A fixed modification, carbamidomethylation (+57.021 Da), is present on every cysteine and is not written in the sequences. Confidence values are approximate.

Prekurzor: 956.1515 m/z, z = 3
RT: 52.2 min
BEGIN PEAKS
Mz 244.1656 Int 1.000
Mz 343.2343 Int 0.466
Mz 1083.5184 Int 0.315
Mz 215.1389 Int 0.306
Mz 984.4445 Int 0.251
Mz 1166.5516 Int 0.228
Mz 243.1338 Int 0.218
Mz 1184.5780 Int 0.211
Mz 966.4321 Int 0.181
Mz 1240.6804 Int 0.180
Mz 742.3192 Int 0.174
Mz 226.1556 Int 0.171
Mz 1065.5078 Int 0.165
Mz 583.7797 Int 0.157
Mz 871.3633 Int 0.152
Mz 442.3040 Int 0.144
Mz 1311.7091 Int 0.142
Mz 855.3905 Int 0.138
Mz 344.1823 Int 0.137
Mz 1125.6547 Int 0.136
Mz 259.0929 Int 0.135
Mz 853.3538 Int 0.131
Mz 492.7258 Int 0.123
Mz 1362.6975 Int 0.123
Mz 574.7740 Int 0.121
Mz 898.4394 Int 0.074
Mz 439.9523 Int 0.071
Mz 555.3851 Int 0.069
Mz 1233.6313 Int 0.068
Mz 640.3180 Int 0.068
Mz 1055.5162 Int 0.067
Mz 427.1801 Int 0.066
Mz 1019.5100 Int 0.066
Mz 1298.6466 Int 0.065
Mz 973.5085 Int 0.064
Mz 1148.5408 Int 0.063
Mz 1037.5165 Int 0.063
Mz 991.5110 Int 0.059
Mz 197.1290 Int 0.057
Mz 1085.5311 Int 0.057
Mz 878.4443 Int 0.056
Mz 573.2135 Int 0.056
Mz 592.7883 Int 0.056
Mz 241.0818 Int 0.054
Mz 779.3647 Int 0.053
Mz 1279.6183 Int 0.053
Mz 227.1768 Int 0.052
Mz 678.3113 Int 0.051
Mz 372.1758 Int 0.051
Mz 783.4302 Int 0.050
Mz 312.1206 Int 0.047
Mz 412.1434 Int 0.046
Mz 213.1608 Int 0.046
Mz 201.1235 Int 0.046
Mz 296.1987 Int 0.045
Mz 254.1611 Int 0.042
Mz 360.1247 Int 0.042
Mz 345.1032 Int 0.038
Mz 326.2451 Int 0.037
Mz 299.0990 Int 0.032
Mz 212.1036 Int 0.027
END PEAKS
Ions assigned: y2 at 244.1656, y3 at 343.2343, y4 at 442.3040, y5 at 555.3851, y11 at 1125.6547, y12 at 1240.6804, y13 at 1311.7091, b6 at 742.3192, b7 at 871.3633, b8 at 984.4445, b8 2+ at 492.7258, b9 at 1083.5184, b10 at 1184.5780, b10 2+ at 592.7883, y2-H2O at 226.1556, y23-H2O 2+ at 1233.6313, b7-H2O at 853.3538, b7-H2O 2+ at 427.1801, b8-H2O at 966.4321, b9-CH4SO at 1019.5100, b9-H2O at 1065.5078, b10-H2O at 1166.5516, b10-H2O 2+ at 583.7797, b11-H2O at 1279.6183, b11-H2O 2+ at 640.3180, b12-CH4SO at 1362.6975, a9 at 1055.5162, internal VP at 197.1290, internal VT at 201.1235, internal LV at 213.1608, internal TL at 215.1389, internal IL at 227.1768, internal EE-H2O at 241.0818, internal EL at 243.1338, internal PR at 254.1611, internal EE at 259.0929, internal VVP at 296.1987, internal LLV at 326.2451, internal TLE at 344.1823, internal DGGS(fo) at 345.1032, internal PM(ox)D at 360.1247, internal LEE at 372.1758
Sequence: EPRPM(ox)DELVTLEEADGGS(fo)DILLVVPK (confidence 35%)
Measured neutral mass: 2865.433 Da

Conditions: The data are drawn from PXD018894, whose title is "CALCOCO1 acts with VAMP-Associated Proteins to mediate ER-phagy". The sample was prepared from Homo sapiens. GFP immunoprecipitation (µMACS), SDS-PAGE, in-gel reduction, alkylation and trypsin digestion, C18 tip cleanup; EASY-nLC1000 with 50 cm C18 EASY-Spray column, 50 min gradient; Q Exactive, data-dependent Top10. The sample: strain: Flp-In T-REx HEK293; material: cell lysate; genotype: stable expression of EGFP-CALCOCO1; treatment: bait: EGFP-CALCOCO1; extract: GFP immunoprecipitate. Protease used: trypsin. Instrument used: Q Exactive. Fragmentation used: HCD.